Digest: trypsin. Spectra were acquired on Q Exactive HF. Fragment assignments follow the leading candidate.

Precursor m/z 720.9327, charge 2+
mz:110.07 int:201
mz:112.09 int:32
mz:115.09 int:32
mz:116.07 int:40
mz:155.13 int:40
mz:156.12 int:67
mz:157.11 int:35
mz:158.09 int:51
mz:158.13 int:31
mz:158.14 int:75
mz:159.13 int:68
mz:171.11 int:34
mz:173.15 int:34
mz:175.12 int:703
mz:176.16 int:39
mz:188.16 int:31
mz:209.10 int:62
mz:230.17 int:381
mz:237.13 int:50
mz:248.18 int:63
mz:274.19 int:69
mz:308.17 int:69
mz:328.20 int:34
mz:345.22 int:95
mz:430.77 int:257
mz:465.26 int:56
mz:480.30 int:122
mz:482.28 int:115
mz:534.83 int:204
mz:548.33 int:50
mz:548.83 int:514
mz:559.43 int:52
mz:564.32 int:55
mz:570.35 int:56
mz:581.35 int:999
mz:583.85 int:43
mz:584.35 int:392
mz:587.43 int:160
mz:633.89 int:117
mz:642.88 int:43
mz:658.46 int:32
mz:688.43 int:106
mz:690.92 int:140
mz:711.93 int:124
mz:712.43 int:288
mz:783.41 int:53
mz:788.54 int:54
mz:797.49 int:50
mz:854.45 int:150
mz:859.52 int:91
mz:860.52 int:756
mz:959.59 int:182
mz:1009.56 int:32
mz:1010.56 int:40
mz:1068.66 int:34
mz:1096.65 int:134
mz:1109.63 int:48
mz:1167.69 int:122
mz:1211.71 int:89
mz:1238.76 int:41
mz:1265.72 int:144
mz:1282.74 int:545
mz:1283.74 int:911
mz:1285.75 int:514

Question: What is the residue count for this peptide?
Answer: 9 residues.

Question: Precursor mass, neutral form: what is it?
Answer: (m/z − 1.00728) × 2 = 1439.851 Da.

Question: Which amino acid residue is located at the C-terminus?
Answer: R (arginine).

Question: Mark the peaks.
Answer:
| m/z | ion |
|---|---|
| 175.12 | y1+ +R |
| 274.19 | y2+ +V |
| 345.22 | y3+ +A |
| 482.28 | y4+ +H |
| 581.35 | y5+ +V |
| 783.41 | y7+ +SD |
| 854.45 | y8+ +A |
| 587.43 | b1+ +[TMT6plex]-K[TMT6plex] |
| 658.46 | b2+ +A |
| 860.52 | b4+ +SD |
| 430.77 | b4++ |
| 959.59 | b5+ +V |
| 480.30 | b5++ |
| 1096.65 | b6+ +H |
| 548.83 | b6++ |
| 1167.69 | b7+ +A |
| 584.35 | b7++ |
| 633.89 | b8++ +V |
| 157.11 | y1-H2O+ |
| 158.09 | y1-NH3+ |
| 328.20 | y3-NH3+ |
| 465.26 | y4-NH3+ |
| 564.32 | y5-NH3+ |
| 559.43 | a1+ |
| 1068.66 | a6+ |
| 711.93 | precursor-H2O++ |
| 712.43 | precursor-NH3++ |
| 171.11 | int. AV |
| 209.10 | int. HA |
| 237.13 | int. VH |
| 308.17 | int. VHA |
| 110.07 | imm H |
| 112.09 | imm R-NH3 |
| 230.17 | intact tag |

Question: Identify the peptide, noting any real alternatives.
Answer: [TMT6plex]-K[TMT6plex]ASDVHAVR, probability 0.99

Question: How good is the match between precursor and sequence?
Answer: -7.3 ppm, based on a calculated m/z of 720.9380.

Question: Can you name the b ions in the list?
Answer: b1, b2, b4, b5, b6, b7 and b8.

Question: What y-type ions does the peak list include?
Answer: y1, y2, y3, y4, y5, y7 and y8.

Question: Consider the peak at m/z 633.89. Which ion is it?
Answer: For m/z 633.89, the assignment is b8++: the first 8 residues (KASDVHAV), charge 2+.